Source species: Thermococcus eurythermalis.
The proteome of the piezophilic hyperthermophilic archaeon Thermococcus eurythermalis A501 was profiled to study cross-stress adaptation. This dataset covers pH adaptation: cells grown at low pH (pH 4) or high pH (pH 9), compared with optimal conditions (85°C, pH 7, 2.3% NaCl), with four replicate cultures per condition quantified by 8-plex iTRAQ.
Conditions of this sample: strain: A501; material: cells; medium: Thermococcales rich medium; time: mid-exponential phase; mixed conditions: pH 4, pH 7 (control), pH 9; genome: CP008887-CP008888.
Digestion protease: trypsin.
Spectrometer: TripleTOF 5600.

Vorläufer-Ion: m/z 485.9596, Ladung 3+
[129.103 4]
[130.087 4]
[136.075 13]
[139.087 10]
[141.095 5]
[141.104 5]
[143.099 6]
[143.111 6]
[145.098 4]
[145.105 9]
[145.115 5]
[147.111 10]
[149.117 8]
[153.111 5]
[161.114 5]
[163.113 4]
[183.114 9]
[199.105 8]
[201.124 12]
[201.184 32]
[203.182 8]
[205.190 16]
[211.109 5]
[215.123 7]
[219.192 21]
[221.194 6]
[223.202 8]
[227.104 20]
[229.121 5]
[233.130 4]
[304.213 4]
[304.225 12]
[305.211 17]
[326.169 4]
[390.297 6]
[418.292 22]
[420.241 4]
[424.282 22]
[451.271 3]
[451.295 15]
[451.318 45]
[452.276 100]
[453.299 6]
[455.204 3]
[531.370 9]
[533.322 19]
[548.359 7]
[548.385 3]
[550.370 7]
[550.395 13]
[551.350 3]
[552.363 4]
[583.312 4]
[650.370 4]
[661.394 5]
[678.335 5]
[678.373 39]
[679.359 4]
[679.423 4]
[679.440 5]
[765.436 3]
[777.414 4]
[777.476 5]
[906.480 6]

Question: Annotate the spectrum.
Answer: 452.276 -> b1; 451.318 -> y1; 678.373 -> b3; 424.282 -> a1; 305.211 -> cleaved tag; 550.395 -> y2; 906.480 -> b5; 326.169 -> internal PEV; 650.370 -> a3; 679.423 -> y3

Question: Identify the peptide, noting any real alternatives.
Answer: [iTRAQ8plex]-FPEVEVK[iTRAQ8plex]
Estimated confidence: 99%
Not ruled out: none

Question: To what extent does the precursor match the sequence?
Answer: Calculated m/z: 485.9604; error: -1.7 ppm.